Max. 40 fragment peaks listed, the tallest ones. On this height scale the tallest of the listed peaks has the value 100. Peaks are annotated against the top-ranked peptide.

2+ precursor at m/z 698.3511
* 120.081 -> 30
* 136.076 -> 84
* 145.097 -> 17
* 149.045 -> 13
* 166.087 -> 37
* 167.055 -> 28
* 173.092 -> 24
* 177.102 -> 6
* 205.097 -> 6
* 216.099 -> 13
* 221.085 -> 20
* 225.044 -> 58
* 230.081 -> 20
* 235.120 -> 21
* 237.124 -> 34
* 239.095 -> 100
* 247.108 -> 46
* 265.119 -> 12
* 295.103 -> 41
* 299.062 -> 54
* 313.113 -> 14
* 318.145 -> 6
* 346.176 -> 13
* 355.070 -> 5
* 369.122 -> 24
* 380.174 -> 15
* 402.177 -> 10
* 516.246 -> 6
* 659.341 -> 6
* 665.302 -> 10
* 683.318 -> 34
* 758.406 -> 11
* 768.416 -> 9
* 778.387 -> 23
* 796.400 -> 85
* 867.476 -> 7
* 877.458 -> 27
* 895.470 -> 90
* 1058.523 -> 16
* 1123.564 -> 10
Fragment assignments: F immonium (120.081), Y immonium (136.076), TA-CO internal (145.097), y1+ (166.087), TA internal (173.092), b2+ (235.120), y2+ (237.124), YT-H2O internal (247.108), YT internal (265.119), b3-H2O+ (380.174), PYVGEL internal (659.341), b6-H2O+ (665.302), b6+ (683.318), b7-H2O+ (778.387), b7+ (796.400), a8+ (867.476), b8-H2O+ (877.458), b8+ (895.470)
Top candidate: HPYVGELVYTAF (99%)
Mods: none
Theoretical neutral mass: 1394.6871 Da
Precursor error: +0.4 ppm
Cleavages seen: 6 of 11
Source protein: 2-isopropylmalate synthase (leuA, Q57BV2)
Measured neutral mass: 1394.688 Da
Stretches of unproven order: H1-P2, Y3-E6, Y9-T10

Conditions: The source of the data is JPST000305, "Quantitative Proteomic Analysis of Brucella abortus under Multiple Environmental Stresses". The sample comes from Brucella abortus. Sample conditions: strain: 104-M; material: cells. The protein sample was treated with trypsin for digestion. Acquisition was done on Q Exactive.